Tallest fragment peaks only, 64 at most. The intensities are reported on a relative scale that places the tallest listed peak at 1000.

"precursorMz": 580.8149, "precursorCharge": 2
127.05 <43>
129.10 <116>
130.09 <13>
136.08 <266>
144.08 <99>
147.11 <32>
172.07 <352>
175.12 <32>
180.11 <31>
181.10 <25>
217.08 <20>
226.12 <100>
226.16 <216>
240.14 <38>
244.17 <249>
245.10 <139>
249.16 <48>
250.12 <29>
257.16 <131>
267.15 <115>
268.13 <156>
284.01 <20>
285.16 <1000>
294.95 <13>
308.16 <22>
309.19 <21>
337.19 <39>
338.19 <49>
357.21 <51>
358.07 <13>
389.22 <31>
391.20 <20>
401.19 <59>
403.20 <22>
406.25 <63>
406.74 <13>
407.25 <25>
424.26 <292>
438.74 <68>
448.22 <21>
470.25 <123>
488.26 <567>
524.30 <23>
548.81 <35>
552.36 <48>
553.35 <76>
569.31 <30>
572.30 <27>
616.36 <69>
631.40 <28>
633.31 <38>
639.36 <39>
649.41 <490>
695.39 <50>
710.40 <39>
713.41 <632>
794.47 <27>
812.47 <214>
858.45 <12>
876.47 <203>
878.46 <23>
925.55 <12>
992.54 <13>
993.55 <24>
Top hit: NGLYPKPM(+15.99)PK, probability 0.99
Molecular formula: C53H85N13O14S | Bond coverage: 8 of 9 | Source protein: tRNA-uridine aminocarboxypropyltransferase 2 (DTWD2, Q8NBA8) | Protein positions: 272-281 | Precursor neutral mass: 1159.615 Da | Order not fixed by the main ion series: N1-G2
What each peak is: 129.10 = y1-18, 130.09 = y1-17, 136.08 = immonium Y, 144.08 = a2, 147.11 = y1, 172.07 = b2, 226.16 = y2-18, 244.17 = y2, 245.10 = int(PM(+15.99)), 257.16 = a3, 267.15 = b3-18, 268.13 = b3-17, 285.16 = b3, 337.19 = b6(2+), 357.21 = y6(2+), 389.22 = int(YPK), 391.20 = y3, 406.74 = y7-64(2+), 424.26 = y4-64, 438.74 = y7(2+), 448.22 = b4, 470.25 = y4-18, 488.26 = y4, 548.81 = precursor-64(2+), 572.30 = precursor-17(2+), 616.36 = y5, 649.41 = y6-64, 713.41 = y6, 812.47 = y7-64, 876.47 = y7

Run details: Organism(s): Homo sapiens. Proteins were digested with trypsin. The fragmentation method was HCD.